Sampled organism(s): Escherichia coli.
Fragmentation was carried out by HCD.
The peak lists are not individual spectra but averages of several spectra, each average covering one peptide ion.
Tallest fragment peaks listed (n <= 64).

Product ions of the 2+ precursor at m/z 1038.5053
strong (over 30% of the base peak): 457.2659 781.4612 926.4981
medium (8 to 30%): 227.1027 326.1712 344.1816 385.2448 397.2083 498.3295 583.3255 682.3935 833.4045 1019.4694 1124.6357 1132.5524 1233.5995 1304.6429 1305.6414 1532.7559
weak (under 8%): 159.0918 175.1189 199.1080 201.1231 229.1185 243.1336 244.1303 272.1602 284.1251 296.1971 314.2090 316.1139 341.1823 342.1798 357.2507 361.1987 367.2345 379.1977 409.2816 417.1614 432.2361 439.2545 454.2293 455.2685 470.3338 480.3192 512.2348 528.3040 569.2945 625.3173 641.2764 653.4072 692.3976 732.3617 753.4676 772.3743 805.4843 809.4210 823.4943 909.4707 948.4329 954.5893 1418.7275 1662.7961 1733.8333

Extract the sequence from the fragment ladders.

Precursor (2+) at m/z 1038.5053: neutral mass 2074.996 Da.

Reading the y ions from the C-terminus, with water plus a proton (19.018) as the start:
y1 175.1189: +156.1011 = R
y2 361.1987: +186.0798 = W
y3 432.2361: +71.0374 = A
y4 569.2945: +137.0584 = H
y5 732.3617: +163.0672 = Y
y6 833.4045: +101.0428 = T
y7 948.4329: +115.0284 = D
y8 1019.4694: +71.0365 = A
y9 1132.5524: +113.0830 = L/I
y10 1233.5995: +101.0471 = T
y11 1304.6429: +71.0434 = A
y13 1532.7559: +228.1130 = a gap that may be D + L/I, or E + V, or M + P (this step gives no order)
Final y -> MH+: 543.25 = a gap (residues unknown)

The b series is read from the N-terminus and starts from a proton (1.007):
b2 243.1336: +242.1263 = a gap that may be E + L/I, or K + N (this step gives no order)
b3 344.1816: +101.0480 = T
b ion 772.3743: +428.1927 = a gap (residues unknown)

Joining the ladders at b 344.1816 and y 1532.7559: 200.07 = a gap that may be A + E, or C + P (this step gives no order)

These steps get as far as <gap 242.1263>T<gap 200.07><gap 228.1130>ATLADTYHAWR, leaving the gaps open. L is written for L/I.

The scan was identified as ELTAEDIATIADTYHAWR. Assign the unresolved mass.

- EL: calculated 242.127, observed 242.1263
- AE: calculated 200.080, observed 200.07
- DI: calculated 228.111, observed 228.1130
Calculated mass 2074.996 Da; observed 2074.996 Da.

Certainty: 0.99
Annotation: 159.0918 = immonium W, 175.1189 = y1, 243.1336 = b2, 316.1139 = int(AED), 326.1712 = b3-H2O, 344.1816 = b3, 361.1987 = y2, 397.2083 = b4-H2O, 417.1614 = int(TAED), 432.2361 = y3, 569.2945 = y4, 641.2764 = b6-H2O, 732.3617 = y5, 772.3743 = b7, 833.4045 = y6, 948.4329 = y7, 1019.4694 = y8, 1132.5524 = y9, 1233.5995 = y10, 1304.6429 = y11, 1305.6414 = y11 iso1, 1532.7559 = y13